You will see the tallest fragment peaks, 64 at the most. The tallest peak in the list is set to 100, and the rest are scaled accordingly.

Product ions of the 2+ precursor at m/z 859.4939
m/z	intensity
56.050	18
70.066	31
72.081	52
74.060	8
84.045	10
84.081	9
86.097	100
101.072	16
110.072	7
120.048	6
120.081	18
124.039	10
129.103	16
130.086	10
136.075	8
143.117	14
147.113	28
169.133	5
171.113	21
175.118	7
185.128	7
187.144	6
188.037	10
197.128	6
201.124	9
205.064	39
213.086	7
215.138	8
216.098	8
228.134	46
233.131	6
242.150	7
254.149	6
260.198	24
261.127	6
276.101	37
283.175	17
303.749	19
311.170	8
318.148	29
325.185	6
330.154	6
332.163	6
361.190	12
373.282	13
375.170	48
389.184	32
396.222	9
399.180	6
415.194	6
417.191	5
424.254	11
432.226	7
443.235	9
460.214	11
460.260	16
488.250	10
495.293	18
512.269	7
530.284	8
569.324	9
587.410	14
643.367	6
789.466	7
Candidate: VAGM(+15.99)LASGLISDTLLLK, near certain
Mods: oxidation on M4
Calculated mass: 1716.9696 Da
Precursor error: +2.1 ppm
Matched intensity: 60%
Bonds covered: 9 of 16
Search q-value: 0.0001
Residues whose order the peaks leave open: V1-A2, A6-I10, S11-D12, T13-L14
Assignments:
56.050	18	none
70.066	31	none
72.081	52	imm. V
74.060	8	imm. T
84.045	10	none
84.081	9	imm. K-NH3
86.097	100	imm. L/I
101.072	16	none
110.072	7	none
120.048	6	none
120.081	18	none
124.039	10	none
129.103	16	y1-H2O
130.086	10	y1-NH3
136.075	8	none
143.117	14	a2
147.113	28	y1
169.133	5	none
171.113	21	b2
175.118	7	none
185.128	7	none
187.144	6	none
188.037	10	none
197.128	6	none
201.124	9	none
205.064	39	none
213.086	7	none
215.138	8	none
216.098	8	int. ASG
228.134	46	b3
233.131	6	none
242.150	7	none
254.149	6	none
260.198	24	y2
261.127	6	none
276.101	37	int. AGM(+15.99)
283.175	17	none
303.749	19	none
311.170	8	b4-CH4SO
318.148	29	int. GM(+15.99)L
325.185	6	none
330.154	6	none
332.163	6	int. M(+15.99)LA
361.190	12	none
373.282	13	y3
375.170	48	b4
389.184	32	int. AGM(+15.99)L
396.222	9	none
399.180	6	none
415.194	6	none
417.191	5	none
424.254	11	b5-CH4SO
432.226	7	none
443.235	9	none
460.214	11	none
460.260	16	a5
488.250	10	b5
495.293	18	b6-CH4SO
512.269	7	none
530.284	8	none
569.324	9	none
587.410	14	y5
643.367	6	none
789.466	7	y7

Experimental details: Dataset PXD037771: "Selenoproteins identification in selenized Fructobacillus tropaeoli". Taxon: Fructobacillus tropaeoli. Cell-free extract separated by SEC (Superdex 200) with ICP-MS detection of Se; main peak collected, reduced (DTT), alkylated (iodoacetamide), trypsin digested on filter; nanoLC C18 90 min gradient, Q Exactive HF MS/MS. Sample details: strain: CRL 2034; material: cell-free extract; medium: MRSf; time: 24 h growth; extract: size-exclusion chromatography selenium peak fraction, trypsin digest. Enzyme used for proteolysis: trypsin. Fragmentation by HCD; spectra measured on Q Exactive HF.